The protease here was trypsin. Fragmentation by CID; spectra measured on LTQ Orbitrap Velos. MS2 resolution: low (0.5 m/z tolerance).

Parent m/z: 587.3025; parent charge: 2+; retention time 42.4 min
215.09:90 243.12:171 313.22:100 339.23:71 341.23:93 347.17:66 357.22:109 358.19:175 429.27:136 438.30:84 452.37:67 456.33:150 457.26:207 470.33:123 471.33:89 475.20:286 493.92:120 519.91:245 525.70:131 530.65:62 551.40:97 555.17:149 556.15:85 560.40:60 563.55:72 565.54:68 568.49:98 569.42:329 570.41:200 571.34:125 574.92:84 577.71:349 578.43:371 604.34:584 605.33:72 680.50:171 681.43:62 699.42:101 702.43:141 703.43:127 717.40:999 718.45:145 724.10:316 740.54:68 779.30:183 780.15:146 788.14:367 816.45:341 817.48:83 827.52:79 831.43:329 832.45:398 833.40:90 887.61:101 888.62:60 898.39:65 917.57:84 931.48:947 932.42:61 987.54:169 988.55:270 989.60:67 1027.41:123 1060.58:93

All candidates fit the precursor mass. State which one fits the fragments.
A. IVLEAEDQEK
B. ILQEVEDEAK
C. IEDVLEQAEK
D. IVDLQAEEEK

C - IEDVLEQAEK.

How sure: 99%
Fragment ions: 215.09 = a2, 243.12 = b2, 347.17 = y3, 358.19 = b3, 429.27 = a4, 457.26 = b4, 475.20 = y4, 530.65 = y9++, 578.43 = p-H2O++, 604.34 = y5, 605.33 = y5 M+1, 699.42 = b6, 717.40 = y6, 718.45 = y6 M+1, 816.45 = y7, 817.48 = y7 M+1, 827.52 = b7, 898.39 = b8, 931.48 = y8, 932.42 = y8 M+1, 1027.41 = b9, 1060.58 = y9